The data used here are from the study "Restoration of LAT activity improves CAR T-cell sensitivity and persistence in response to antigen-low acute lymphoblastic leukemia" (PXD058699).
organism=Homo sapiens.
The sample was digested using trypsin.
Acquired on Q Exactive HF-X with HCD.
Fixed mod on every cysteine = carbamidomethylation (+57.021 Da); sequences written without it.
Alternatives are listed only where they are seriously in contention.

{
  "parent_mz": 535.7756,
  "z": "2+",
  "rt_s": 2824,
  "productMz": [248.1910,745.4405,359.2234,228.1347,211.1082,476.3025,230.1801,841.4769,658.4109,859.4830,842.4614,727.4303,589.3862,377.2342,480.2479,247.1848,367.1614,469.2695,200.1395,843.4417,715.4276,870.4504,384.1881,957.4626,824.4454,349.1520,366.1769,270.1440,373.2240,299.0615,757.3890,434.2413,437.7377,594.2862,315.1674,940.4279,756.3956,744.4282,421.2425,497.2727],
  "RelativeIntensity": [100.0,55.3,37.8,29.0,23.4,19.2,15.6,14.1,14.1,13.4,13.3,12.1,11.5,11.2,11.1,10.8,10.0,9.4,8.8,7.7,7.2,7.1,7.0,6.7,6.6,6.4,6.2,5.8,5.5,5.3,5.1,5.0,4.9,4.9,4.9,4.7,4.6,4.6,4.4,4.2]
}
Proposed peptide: LNSS(+79.97)IVEPK(+4.03)
Confidence: near certain, 99%
Not ruled out: none close
Molecular formula: C43H72[2H]4N11O18P; Share of listed intensity explained: 69%; Backbone bonds with an ion: 7 of 8; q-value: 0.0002; Protein: Nuclear factor NF-kappa-B p100 subunit (NFKB2, Q00653); Position in protein: 20-28; Organism: Homo sapiens; Observed mass: 1069.537 Da
Peak assignments: y(2) at 248.1910, y(7)-H3PO4 at 745.4405, y(3)-H2O at 359.2234, b(2) at 228.1347, b(2)-NH3 at 211.1082, y(4) at 476.3025, y(2)-H2O at 230.1801, y(6)-H3PO4 at 658.4109, y(8)-H3PO4 at 859.4830, y(5) at 589.3862, y(3) at 377.2342, a(2) at 200.1395, b(4)-H3PO4 at 384.1881, y(8) at 957.4626, y(7)-H3PO4(2+) at 373.2240, b(3) at 315.1674, y(8)-NH3 at 940.4279, b(5)-H3PO4 at 497.2727